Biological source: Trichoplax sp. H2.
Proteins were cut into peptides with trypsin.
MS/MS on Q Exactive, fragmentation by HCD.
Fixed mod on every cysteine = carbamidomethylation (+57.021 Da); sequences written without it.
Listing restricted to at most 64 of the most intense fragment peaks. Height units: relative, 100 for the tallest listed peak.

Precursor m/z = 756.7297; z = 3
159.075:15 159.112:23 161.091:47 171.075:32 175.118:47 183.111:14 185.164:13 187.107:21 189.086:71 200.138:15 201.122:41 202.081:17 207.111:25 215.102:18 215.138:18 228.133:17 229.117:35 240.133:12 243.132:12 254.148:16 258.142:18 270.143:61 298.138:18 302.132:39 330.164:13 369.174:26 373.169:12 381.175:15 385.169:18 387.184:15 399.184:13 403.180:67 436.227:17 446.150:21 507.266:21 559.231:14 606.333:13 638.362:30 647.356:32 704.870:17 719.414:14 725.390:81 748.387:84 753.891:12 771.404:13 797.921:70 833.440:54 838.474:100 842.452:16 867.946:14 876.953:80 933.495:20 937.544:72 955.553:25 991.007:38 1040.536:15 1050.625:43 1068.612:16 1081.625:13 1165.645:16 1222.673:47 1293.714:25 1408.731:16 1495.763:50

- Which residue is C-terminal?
  Arginine, symbol R.

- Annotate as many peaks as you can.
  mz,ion
159.075,int. SA
159.112,int. SV-CO
161.091,a2
171.075,b2-H2O
175.118,y1
183.111,int. LS-H2O
187.107,int. SV
189.086,b2
201.122,int. LS
215.102,int. VD
229.117,int. DL
240.133,int. SAV-H2O
258.142,int. SAV
270.143,b3-H2O
302.132,int. SVD
373.169,int. AVSD
385.169,b4-H2O
387.184,int. DLSA
403.180,b4
638.362,y5
647.356,y12^2
704.870,y13^2
725.390,y6
748.387,y14^2
797.921,y15^2
833.440,y16^2
838.474,y7
867.946,y17-H2O^2
876.953,y17^2
933.495,y18^2
937.544,y8
991.007,y19^2
1040.536,y20^2
1050.625,y9
1165.645,y10
1222.673,y11
1293.714,y12
1408.731,y13
1495.763,y14

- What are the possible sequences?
  - TSVDLSAVSDAGDIVLSSTFKR - confident

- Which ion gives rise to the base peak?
  m/z 838.474 is identified as y7, representing the last 7 residues (LSSTFKR), charge 1+.

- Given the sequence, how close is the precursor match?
  That is an error of +1.2 ppm, since the calculated m/z is 756.7288.

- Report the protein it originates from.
  Glycosyl hydrolase family 13 catalytic domain-containing protein (TRIADDRAFT_52838, B3RKN9, Trichoplax adhaerens), residues 585 to 606.